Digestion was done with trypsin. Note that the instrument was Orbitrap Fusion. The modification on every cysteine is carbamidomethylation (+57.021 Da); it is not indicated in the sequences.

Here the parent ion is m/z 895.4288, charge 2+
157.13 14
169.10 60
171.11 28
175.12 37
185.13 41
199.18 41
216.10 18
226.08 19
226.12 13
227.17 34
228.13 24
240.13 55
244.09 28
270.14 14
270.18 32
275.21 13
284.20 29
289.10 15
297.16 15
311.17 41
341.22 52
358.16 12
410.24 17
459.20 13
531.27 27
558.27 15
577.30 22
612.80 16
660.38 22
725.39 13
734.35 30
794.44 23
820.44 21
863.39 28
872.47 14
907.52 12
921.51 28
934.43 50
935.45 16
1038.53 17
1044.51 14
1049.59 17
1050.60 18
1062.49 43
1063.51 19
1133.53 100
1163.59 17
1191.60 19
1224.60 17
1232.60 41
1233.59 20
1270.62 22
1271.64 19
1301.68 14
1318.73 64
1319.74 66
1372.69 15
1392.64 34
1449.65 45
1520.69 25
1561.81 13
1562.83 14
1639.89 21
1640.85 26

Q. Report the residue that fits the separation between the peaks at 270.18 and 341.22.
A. The separation is 71.04, consistent with alanine (A) at residue mass 71.04.

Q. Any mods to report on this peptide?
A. Negative.

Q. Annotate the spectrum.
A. 171.11 = b2 | 175.12 = y1 | 228.13 = internal GVA | 270.18 = b3 | 289.10 = internal AGC | 341.22 = b4 | 459.20 = y8-NH3++ | 558.27 = b6 | 734.35 = y6 | 863.39 = y7 | 934.43 = y8 | 1062.49 = y9 | 1133.53 = y10 | 1232.60 = y11 | 1449.65 = y13 | 1520.69 = y14

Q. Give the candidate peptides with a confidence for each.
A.
1. IGVAGCVAQAEGEEIMR (confidence 0.99)